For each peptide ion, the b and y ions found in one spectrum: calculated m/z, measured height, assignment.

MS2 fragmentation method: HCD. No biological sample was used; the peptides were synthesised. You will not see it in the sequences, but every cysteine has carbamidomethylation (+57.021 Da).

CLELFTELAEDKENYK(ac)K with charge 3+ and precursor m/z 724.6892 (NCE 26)
147.11 7 y1
274.12 17 b2
403.16 23 b3
516.25 3 b4
594.32 4 y4
640.33 3 y10++
663.32 3 b5
704.85 2 y11++
755.38 30 y12++
828.91 52 y13++
851.46 3 y6
885.45 51 y14++
949.97 100 y15++
966.49 4 y7
1006.51 9 y16++
1095.53 4 y8
1166.57 7 y9
1279.65 2 y10

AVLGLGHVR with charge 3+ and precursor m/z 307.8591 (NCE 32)
171.11 36 b2
175.12 37 y1
206.13 21 y3++
234.64 24 y4++
274.19 26 y2
291.18 10 y5++
319.69 18 y6++
411.25 18 y3
468.27 100 y4
581.35 22 y5
638.37 93 y6

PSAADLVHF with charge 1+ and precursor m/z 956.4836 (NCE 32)
256.13 18 b3
303.15 100 y2
327.17 18 b4
402.21 18 y3
442.19 63 b5
555.28 50 b6
654.35 40 b7
791.40 31 b8

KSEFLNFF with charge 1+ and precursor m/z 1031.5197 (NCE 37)
166.09 11 y1
216.13 52 b2
313.15 45 y2
345.18 65 b3
492.25 63 b4
605.33 100 b5
719.37 21 b6

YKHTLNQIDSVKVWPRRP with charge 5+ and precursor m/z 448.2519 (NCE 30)
116.07 2 y1
215.12 4 b3++
263.17 3 y4++
265.64 5 b4++
272.17 3 y2
292.17 6 b2
313.53 3 y7+++
322.18 8 b5++
346.55 4 y8+++
356.21 10 y5++
375.56 42 y9+++
379.20 7 b6++
405.74 35 y6++
413.90 14 y10+++
429.22 7 b3
443.23 21 b7++
451.60 17 y11+++
469.79 88 y7++
494.28 4 y12+++
499.77 4 b8++
519.32 21 y8++
525.33 3 y4
530.27 14 b4
532.30 13 y13+++
557.29 13 b9++
562.84 58 y9++
569.99 3 y14+++
600.80 5 b10++
620.35 100 y10++
643.36 7 b5
649.36 3 y16+++
676.89 43 y11++
740.92 6 y12++
757.40 2 b6
797.94 4 y13++
885.46 2 b7